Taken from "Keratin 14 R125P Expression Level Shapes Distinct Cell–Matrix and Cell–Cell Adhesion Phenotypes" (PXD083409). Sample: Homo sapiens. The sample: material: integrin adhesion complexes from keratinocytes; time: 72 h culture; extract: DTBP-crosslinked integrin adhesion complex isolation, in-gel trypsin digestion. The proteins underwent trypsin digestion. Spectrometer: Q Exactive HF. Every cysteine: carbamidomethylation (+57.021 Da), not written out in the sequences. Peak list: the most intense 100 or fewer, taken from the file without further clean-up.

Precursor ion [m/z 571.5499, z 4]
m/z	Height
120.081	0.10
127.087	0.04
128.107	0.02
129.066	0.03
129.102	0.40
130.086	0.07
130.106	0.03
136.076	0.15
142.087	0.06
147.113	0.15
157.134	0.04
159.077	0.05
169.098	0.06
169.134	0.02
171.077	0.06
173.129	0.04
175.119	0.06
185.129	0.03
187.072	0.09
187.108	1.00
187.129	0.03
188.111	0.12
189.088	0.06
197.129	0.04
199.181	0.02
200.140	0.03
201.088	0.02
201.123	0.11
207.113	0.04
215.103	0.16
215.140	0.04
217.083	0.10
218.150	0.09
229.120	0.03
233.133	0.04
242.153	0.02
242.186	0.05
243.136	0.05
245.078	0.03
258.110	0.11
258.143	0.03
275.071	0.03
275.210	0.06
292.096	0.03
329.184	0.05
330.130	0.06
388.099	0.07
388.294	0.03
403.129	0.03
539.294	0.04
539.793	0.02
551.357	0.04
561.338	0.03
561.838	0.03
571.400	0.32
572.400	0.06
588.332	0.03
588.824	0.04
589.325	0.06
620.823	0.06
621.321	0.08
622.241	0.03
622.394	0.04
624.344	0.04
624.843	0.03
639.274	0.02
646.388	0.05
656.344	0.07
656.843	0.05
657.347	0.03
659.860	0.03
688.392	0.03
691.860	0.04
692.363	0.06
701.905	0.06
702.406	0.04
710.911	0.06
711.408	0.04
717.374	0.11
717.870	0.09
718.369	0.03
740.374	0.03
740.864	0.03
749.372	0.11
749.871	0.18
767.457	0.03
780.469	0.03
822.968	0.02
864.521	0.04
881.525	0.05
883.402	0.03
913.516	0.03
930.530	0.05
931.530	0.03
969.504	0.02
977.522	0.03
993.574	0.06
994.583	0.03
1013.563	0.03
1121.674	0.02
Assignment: TDLEM(diox)QIEGLKEELAYLKK
How sure: highly likely, 90%
Other contenders: -
Modified residues: dioxidation on M5
Calculated monoisotopic mass: 2282.1716 Da
Error: -0.5 ppm
Bonds covered: 14 of 18
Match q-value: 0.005
From protein: Keratin, type I cytoskeletal 19 (KRT19, P08727)
Location: 198-216
Stretches of unproven order: T1-D2, E4-M5, G9-L10, E13-L14
Peaks accounted for: y1-H2O 129.10 | y1-NH3 130.09 | y1-H2O+i 130.11 | imm Y 136.08 | y1 147.11 | a2 189.09 | b2 217.08 | y2 275.21 | y3 388.29 | y4 551.36 | y9^2 561.34 | y9^2+i 561.84 | b5 622.24 | y5 622.39 | y11^2 646.39 | y12-H2O^2 701.91 | y12-H2O^2+i 702.41 | y12^2 710.91 | y12^2+i 711.41 | y13^2 767.46 | y14-NH3^2 822.97 | y7 864.52 | y16^2 977.52 | y8 993.57 | y8+i 994.58 | y9 1121.67